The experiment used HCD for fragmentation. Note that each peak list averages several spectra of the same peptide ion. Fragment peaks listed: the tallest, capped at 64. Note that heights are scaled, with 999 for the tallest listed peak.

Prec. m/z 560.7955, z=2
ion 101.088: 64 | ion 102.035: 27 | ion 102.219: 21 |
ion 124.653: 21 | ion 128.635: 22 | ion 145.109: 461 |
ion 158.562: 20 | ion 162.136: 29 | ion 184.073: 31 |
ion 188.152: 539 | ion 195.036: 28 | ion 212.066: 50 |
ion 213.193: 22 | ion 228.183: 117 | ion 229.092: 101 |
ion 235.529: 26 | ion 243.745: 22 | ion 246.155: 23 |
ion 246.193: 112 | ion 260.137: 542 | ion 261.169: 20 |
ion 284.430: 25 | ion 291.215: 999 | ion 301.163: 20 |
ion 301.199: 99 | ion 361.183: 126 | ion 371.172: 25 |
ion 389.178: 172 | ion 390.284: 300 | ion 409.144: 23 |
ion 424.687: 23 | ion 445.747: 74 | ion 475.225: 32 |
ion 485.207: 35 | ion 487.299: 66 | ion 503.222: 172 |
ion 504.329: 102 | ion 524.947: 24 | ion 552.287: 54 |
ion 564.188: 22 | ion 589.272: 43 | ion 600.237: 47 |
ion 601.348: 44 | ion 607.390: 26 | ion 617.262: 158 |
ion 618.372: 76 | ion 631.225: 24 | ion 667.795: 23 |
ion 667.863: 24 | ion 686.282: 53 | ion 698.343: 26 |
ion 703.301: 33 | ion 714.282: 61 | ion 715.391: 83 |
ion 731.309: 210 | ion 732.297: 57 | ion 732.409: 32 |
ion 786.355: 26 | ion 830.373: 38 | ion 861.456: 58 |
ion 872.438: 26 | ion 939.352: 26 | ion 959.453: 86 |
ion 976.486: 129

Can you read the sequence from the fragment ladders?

In neutral form, the 2+ precursor at m/z 560.7955 has a mass of 1119.576 Da.

We read the y series from the C-terminus, starting from water plus a proton (19.018):
y1 291.215: +272.197 = K(+144.10)
y2 390.284: +99.069 = V
y3 504.329: +114.045 = N
y4 618.372: +114.043 = N
y5 732.409: +114.037 = N
y6 861.456: +129.047 = E
What is left from the last y ion to MH+: 259.13 = D with the terminal +144.10

For the b series, read from the N-terminus and start from a proton (1.007):
b1 260.137: +259.130 = D with the terminal +144.10
b2 389.178: +129.041 = E
b3 503.222: +114.044 = N
b4 617.262: +114.040 = N
b5 731.309: +114.047 = N
b6 830.373: +99.064 = V
Remainder from the last b ion to MH+ minus water: 272.20 = K(+144.10)

Answer: the peptide is [iTRAQ4plex]-DENNNVK[iTRAQ4plex], with calculated mass 1119.576 Da.

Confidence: 0.99
Fragment assignments: 145.109 is whole tag, 229.092 is int NN, 260.137 is b(1), 291.215 is y(1), 361.183 is a(2), 371.172 is b(2)-H2O, 389.178 is b(2), 390.284 is y(2), 475.225 is a(3), 485.207 is b(3)-H2O, 487.299 is y(3)-NH3, 503.222 is b(3), 504.329 is y(3), 552.287 is parent-NH3++, 589.272 is a(4), 600.237 is b(4)-NH3, 601.348 is y(4)-NH3, 617.262 is b(4), 618.372 is y(4), 714.282 is b(5)-NH3, 715.391 is y(5)-NH3, 731.309 is b(5), 732.409 is y(5), 830.373 is b(6), 861.456 is y(6)